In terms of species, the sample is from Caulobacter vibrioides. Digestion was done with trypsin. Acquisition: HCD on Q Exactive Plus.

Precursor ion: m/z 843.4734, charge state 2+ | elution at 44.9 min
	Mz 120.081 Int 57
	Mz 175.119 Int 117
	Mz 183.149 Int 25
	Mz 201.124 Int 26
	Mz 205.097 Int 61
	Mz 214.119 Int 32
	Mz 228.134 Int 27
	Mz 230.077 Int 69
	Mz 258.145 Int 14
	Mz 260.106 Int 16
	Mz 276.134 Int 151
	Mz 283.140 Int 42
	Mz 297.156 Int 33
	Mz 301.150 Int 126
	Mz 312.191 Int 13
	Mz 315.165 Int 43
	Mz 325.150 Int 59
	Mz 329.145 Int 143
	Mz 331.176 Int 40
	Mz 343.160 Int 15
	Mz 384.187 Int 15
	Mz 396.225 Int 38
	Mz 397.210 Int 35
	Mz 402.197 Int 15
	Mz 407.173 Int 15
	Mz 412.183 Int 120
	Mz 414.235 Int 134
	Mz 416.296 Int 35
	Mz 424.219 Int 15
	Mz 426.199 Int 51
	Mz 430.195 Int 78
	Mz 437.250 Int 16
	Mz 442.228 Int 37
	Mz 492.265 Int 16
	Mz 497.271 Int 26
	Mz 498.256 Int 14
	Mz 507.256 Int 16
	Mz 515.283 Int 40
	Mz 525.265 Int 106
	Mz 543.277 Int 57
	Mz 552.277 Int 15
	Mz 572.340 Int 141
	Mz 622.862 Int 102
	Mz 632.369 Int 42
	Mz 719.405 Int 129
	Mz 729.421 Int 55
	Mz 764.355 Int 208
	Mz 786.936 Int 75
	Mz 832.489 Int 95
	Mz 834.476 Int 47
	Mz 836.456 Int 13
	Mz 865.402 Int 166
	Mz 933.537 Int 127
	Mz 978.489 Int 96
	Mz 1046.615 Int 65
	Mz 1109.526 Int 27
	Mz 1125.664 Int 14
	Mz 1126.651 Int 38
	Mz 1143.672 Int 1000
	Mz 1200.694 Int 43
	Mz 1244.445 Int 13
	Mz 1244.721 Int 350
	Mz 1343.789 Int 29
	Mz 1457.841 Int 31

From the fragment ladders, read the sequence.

The uncharged mass of the precursor at m/z 843.4734 (2+) is 1684.932 Da.

y-ion ladder, read starting at the C-terminus, from H2O plus a proton (19.018):
y1 175.119: +156.101 = R
y3 416.296: +241.177 = a mass that would fit K + L/I
y5 632.369: +216.073 = a mass that would fit D + T, or E + S
y6 719.405: +87.036 = S
y7 832.489: +113.084 = L/I
y8 933.537: +101.048 = T
y9 1046.615: +113.078 = L/I
y10 1143.672: +97.057 = P
y11 1244.721: +101.049 = T
y12 1343.789: +99.068 = V
y? 1457.841: +114.052 = possibly N, or G + G
Intact peptide (MH+) less the final y ion: 228.10 = a mass that would fit D + L/I, or E + V, or M + P, or N + N

The b series goes from the N-terminus, and its starting value is a proton (1.007):
b? 343.160: +342.153 = a gap, left open
b? 442.228: +99.068 = V
b? 543.277: +101.049 = T

Reading, N- to C-terminus: <228.10><114.052>VTPLTLS<216.073><241.177>R (unresolved stretches are given as masses). Read L as L or I.

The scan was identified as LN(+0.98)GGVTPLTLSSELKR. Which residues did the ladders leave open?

- LN(+0.98): calculated 228.111, observed 228.10
- GG: calculated 114.043, observed 114.052
- SE: calculated 216.075, observed 216.073
- LK: calculated 241.179, observed 241.177
Its calculated mass is 1684.936 Da, and the precursor gives 1684.932.

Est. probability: 99%
Fragment assignments: 1143.672 y10 | 1244.721 y11 | 329.145 int N(+0.98)GGV | 572.340 y10++ | 414.235 a5 | 719.405 y6 | 933.537 y8 | 175.119 y1 | 525.265 b6-H2O | 622.862 y11++ | 832.489 y7 | 786.936 y15++ | 230.077 int N(+0.98)GG | 1046.615 y9 | 325.150 b4-H2O | 543.277 b6 | 729.421 y14++ | 834.476 prec-H2O++ | 315.165 a4 | 632.369 y5 | 515.283 a6 | 1126.651 y10-NH3 | 442.228 b5 | 416.296 y3 | 214.119 int GGV | 1457.841 y14 | 1343.789 y12 | 201.124 a2 | 424.219 b5-H2O | 343.160 b4 | 258.145 a3 | 1125.664 y10-H2O | 836.456 b9-H2O | 312.191 int TPL